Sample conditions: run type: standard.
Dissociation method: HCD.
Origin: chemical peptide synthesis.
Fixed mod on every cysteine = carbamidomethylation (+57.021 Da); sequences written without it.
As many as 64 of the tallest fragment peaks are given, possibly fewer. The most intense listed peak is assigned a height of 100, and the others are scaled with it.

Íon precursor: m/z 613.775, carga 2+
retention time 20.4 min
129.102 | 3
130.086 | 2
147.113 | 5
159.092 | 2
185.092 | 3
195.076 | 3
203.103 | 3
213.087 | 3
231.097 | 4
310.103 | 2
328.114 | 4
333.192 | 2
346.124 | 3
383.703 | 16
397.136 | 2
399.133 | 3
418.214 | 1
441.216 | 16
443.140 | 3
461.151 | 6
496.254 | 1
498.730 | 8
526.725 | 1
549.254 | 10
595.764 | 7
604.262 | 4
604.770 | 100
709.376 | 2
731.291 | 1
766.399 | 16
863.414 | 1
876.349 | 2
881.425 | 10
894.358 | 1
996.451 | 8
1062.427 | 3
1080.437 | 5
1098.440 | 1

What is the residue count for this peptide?
10 residues.

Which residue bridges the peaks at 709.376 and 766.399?
The match is glycine (G): gap 57.023, residue mass 57.021.

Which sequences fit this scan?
{"ETDDGGRYWK": "almost certain"}

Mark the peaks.
| m/z | ion |
|---|---|
| 129.102 | y1-H2O+ |
| 130.086 | y1-NH3+ |
| 147.113 | y1+ |
| 159.092 | imm(W) |
| 203.103 | a2+ |
| 213.087 | b2-H2O+ |
| 231.097 | b2+ |
| 328.114 | b3-H2O+ |
| 333.192 | y2+ |
| 346.124 | b3+ |
| 383.703 | y6++ |
| 441.216 | y7++ |
| 443.140 | b4-H2O+ |
| 461.151 | b4+ |
| 496.254 | y3+ |
| 498.730 | y8++ |
| 549.254 | y9++ |
| 604.770 | p-H2O++ |
| 709.376 | y5+ |
| 731.291 | b7+ |
| 766.399 | y6+ |
| 863.414 | y7-H2O+ |
| 876.349 | b8-H2O+ |
| 881.425 | y7+ |
| 894.358 | b8+ |
| 996.451 | y8+ |
| 1062.427 | b9-H2O+ |
| 1080.437 | b9+ |

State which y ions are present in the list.
y1, y2, y3, y5, y6, y7, y8 and y9.